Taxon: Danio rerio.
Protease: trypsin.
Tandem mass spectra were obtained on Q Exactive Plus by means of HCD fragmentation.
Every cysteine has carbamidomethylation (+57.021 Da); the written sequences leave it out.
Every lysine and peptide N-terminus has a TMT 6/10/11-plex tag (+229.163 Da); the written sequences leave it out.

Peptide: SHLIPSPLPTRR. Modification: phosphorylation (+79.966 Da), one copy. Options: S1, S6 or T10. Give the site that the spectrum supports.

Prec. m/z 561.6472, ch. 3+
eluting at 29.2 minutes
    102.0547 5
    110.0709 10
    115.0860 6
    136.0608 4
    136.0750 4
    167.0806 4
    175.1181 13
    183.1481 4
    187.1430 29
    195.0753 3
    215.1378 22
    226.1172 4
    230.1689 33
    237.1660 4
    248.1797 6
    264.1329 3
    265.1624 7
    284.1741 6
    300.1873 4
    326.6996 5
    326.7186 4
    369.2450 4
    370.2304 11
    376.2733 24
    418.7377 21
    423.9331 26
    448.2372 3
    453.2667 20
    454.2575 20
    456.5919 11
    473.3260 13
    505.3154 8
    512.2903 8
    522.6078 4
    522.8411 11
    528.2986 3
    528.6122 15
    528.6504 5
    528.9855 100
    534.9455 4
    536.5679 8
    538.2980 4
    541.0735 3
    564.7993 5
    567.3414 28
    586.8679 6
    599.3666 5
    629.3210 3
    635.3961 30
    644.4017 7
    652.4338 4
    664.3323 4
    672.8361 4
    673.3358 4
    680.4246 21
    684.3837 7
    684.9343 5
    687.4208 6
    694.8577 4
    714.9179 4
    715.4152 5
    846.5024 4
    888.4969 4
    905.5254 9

The modification is placed on S6, which gives SHLIPS(ph)PLPTRR. The fragment evidence, y4++ at 265.1624 and y6++ at 370.2304, agrees with S6 but not with T10. There is a fit between b2 at 454.2575, b3 at 567.3414 and b4 at 680.4246 and S6, and none between b2 at 454.2575, b3 at 567.3414 and b4 at 680.4246 and S1.

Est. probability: 99%
Assignments:
H immonium	110.07
y1	175.12
intact tag	230.17
y4++	265.16
b3++	284.17
y6++	370.23
y8-H3PO4++	453.27
b2	454.26
y4-NH3	512.29
prec-H3PO4+++	528.99
b3	567.34
a4	652.43
b4	680.42
b6-H3PO4	846.50
y8-H3PO4	905.53